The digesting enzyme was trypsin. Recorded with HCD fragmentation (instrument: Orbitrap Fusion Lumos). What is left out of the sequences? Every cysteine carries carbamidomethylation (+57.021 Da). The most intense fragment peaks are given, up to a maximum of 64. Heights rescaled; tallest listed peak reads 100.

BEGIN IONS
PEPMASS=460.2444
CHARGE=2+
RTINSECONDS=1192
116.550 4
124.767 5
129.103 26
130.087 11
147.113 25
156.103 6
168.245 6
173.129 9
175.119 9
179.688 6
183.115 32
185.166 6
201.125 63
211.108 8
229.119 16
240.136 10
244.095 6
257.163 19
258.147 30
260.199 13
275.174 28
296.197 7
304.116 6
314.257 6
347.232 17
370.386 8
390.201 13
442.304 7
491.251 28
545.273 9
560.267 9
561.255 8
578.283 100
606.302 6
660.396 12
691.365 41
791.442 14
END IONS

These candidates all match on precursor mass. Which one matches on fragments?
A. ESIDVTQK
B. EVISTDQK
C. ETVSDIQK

B
Matched b and y fragment ions: 2 for A, 7 for B and 2 for C.

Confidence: 0.99
Fragment annotation:
129.103: y1-H2O
130.087: y1-NH3
147.113: y1
201.125: a2
211.108: b2-H2O
229.119: b2
244.095: int. DQ
257.163: y2-H2O
258.147: y2-NH3
275.174: y2
304.116: int. STD
390.201: y3
491.251: y4
560.267: y5-H2O
561.255: y5-NH3
578.283: y5
691.365: y6